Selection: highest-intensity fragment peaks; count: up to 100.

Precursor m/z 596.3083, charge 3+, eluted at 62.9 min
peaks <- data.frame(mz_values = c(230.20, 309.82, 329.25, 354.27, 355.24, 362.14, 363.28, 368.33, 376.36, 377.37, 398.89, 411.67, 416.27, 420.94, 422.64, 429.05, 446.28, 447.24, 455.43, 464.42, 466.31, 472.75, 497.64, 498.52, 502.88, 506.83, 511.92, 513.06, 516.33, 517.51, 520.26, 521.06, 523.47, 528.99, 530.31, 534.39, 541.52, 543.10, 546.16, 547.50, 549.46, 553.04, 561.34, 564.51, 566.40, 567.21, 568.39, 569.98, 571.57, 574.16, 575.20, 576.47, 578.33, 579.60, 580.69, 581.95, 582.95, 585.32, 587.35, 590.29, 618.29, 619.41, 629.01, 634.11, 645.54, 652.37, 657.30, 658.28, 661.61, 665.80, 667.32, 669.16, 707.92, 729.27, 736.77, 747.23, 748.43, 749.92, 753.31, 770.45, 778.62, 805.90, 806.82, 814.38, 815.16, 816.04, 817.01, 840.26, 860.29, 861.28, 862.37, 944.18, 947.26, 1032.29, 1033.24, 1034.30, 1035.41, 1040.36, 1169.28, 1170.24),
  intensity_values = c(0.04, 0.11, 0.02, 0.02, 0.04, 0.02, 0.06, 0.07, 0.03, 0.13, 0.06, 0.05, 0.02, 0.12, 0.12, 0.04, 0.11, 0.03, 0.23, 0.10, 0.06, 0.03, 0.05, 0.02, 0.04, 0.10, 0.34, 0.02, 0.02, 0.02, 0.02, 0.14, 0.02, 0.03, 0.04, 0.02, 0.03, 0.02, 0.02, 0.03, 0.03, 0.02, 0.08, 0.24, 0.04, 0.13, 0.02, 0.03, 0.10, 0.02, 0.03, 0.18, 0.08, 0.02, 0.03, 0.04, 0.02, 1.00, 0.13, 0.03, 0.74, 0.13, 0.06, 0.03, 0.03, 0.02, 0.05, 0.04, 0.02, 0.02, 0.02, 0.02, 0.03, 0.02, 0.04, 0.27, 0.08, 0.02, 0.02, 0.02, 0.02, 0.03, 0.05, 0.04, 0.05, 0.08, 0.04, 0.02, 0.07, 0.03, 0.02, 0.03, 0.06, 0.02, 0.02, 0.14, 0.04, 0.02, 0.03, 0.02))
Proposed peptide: (+229.16)-VHTWSSLEPVC(+57.02)SR 99%
PTMs: a TMT 6/10/11-plex tag on the N-terminus and carbamidomethylation on C11
Formula: C75[13C]4H124N21[15N]O23S
Calculated mass: 1785.9035 Da
Error: -0.2 ppm
Intensity explained: 57%
Bonds covered: 10 of 12
Source protein: Beta-mannosidase (MANBA, O00462)
Location: 722-734
Taxon: Homo sapiens
Peaks accounted for: 585.32 -> b_8^2+; 618.29 -> y_5; 511.92 -> b_7-18^2+; 747.23 -> y_6; 455.43 -> b_6-18^2+; 576.47 -> b_8-18^2+; 1034.30 -> y_9; 521.06 -> y_4; 567.21 -> b_3; 377.37 -> b_4^2+; 619.41 -> y_5 isotope; 420.94 -> b_5^2+; 309.82 -> y_5^2+; 464.42 -> b_6^2+; 860.29 -> y_7; 947.26 -> y_8; 466.31 -> b_2; 806.82 -> b_12^2+; 1035.41 -> y_9 isotope; 861.28 -> y_7 isotope; 329.25 -> b_1; 840.26 -> b_5; 753.31 -> b_4; 568.39 -> b_3 isotope; 1040.36 -> b_7

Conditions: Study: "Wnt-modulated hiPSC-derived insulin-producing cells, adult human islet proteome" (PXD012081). Sample origin: Homo sapiens. The sample: run type: fraction series; material: hiPSC-derived pancreatic endocrine cells and adult pancreatic islets (mixed in TMT pool); extract: basic pH reversed-phase peptide fraction. Enzyme: trypsin. Fragmentation by CID; spectra measured on Orbitrap Fusion. Fragment m/z values are accurate only to about 0.5.